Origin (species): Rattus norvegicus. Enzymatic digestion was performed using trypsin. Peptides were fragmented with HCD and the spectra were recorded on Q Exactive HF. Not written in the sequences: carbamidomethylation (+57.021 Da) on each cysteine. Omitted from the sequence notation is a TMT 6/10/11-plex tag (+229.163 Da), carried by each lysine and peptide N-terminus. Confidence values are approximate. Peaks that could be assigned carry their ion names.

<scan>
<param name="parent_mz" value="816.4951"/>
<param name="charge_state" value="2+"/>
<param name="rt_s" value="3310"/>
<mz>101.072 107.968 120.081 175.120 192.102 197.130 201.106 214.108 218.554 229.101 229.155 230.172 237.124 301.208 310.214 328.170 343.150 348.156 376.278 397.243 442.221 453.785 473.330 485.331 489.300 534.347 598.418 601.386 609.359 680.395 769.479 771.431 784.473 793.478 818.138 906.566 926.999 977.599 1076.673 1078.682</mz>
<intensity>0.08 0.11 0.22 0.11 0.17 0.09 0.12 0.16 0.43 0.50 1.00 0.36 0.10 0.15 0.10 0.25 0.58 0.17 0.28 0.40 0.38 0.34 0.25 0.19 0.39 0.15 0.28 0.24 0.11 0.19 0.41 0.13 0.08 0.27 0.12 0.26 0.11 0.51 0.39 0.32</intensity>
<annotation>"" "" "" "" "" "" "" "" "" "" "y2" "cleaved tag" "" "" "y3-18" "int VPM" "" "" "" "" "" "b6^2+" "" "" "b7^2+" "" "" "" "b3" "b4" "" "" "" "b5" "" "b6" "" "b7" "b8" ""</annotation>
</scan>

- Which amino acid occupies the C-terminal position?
  Leucine or isoleucine, symbol L/I.

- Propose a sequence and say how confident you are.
  1. EHLALLAVPMVPL (secure)

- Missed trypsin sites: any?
  Missed sites: 0.

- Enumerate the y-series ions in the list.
  y2.